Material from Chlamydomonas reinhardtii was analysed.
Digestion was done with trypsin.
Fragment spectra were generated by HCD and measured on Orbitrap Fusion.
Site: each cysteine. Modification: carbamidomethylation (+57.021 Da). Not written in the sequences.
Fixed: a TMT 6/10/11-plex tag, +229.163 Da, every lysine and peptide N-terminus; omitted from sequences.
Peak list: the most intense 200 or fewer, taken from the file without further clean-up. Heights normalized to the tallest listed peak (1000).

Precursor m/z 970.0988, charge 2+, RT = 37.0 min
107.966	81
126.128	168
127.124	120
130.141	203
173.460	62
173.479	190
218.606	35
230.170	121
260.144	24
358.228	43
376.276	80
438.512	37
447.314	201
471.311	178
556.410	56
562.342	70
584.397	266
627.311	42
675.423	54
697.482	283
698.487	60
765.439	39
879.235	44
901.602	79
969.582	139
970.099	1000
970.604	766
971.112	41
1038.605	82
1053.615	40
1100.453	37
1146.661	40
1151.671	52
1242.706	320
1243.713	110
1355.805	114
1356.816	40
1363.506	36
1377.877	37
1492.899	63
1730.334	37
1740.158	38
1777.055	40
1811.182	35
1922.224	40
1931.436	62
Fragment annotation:
* 376.276 = y1 +K
* 447.314 = y2 +A
* 562.342 = y3 +D
* 675.423 = y4 +I
* 901.602 = y6 +IL
* 1242.706 = y9 +PED
* 1355.805 = y10 +L
* 358.228 = b2 +AG
* 471.311 = b3 +L
* 584.397 = b4 +I
* 697.482 = b5 +L
* 1038.605 = b8 +PED
* 1151.671 = b9 +I
* 1377.877 = b11 +LI
* 1492.899 = b12 +D
* 970.099 = precursor++
* 230.170 = intact tag
* 126.128 = reporter
* 127.124 = reporter
* 130.141 = reporter
* 698.487 = b5 13C
* 970.604 = precursor++ 13C
* 971.112 = precursor++ 13C2
* 1243.713 = y9 13C
* 1356.816 = y10 13C
Likeliest peptide: AGLILPEDILIDAK (high)
Modifications: only the fixed ones
Share of listed intensity explained: 80%
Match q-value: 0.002
Species: Chlamydomonas reinhardtii
Precursor neutral mass: 1938.183 Da
Residues whose order the peaks leave open: A1-G2, P6-D8